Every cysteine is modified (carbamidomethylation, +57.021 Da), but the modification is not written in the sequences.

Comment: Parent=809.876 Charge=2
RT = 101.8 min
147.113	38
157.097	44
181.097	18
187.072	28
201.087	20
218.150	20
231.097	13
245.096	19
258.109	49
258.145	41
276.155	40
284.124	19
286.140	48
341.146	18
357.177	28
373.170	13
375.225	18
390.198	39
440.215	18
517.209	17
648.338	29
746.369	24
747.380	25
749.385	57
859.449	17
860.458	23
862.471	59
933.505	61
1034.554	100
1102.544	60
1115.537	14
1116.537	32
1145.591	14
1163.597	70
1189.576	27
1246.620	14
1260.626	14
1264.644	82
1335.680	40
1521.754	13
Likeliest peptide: M(+15.99)PNASPEELADMVAK (confidence 0.90)
Theoretical neutral mass: 1617.7378 Da; Matched intensity: 15%; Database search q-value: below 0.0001; Precursor neutral mass: 1617.737 Da; Stretches of unproven order: M1-P2, N3-A4, P6-V13
Ion assignments: y1 147.113; b2-CH4SO 181.097; y2 218.150; b2 245.096; b5 517.209; y10 1102.544; y11 1189.576

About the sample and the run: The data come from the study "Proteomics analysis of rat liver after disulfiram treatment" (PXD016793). The specimen is from Rattus norvegicus. Experimental condition: strain: Sprague-Dawley; material: liver; treatment: disulfiram; dose: 100 mg/kg body weight; medium: standard diet; time: 12 weeks. The digestion used trypsin. Tandem mass spectra were obtained on Q Exactive by means of HCD fragmentation.